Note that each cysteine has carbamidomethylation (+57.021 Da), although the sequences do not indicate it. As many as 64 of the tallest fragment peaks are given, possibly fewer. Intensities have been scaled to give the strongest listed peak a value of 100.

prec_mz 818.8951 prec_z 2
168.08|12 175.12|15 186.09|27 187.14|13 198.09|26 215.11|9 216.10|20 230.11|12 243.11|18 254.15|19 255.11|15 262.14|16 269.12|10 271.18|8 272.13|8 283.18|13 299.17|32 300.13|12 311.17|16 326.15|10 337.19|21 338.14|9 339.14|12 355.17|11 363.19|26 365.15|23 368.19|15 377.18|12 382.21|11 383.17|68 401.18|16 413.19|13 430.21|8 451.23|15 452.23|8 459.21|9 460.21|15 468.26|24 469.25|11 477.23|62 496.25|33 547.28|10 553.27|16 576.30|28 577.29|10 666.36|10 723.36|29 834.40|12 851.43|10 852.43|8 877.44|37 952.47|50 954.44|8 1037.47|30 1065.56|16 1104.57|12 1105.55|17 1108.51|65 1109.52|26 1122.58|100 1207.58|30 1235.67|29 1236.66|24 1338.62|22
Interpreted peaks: 175.12 = y1 +R | 877.44 = y7 | 1037.47 = y8 +C | 1108.51 = y9 +A | 1207.58 = y10 +V | 1338.62 = y11 +M | 186.09 = b2 +QG | 299.17 = b3 +L | 430.21 = b4 +M | 168.08 = b2-H2O | 413.19 = b4-NH3 | 271.18 = a3
Top candidate: QGLMVACPEEIAYR, probability 99%
Modified residues: only the fixed ones
Molecular formula: C70H113N19O22S2
Error: +0.5 ppm
Matched intensity: 22%
Bonds covered: 7 of 13
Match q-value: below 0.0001
Source protein: Glucose-1-phosphate thymidylyltransferase (rfbA, Q1LJS0)
Residues the ladder does not order: Q1-G2, P8-Y13
Likely also present: GGAGGTIGLTQFVNTDK [z=2] - 243.11 = b4 | 262.14 = y2 | 300.13 = b5 | 363.19 = y3 | 401.18 = b6 | 477.23 = y4 | 576.30 = y5 | 723.36 = y6 | 952.47 = y8 | 1065.56 = y9 | 1122.58 = y10

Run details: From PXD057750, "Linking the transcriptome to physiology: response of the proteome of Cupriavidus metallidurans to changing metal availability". Taxon: Cupriavidus metallidurans CH34. The digesting enzyme was trypsin. Tandem mass spectra were obtained on Orbitrap Exploris 480 by means of HCD fragmentation.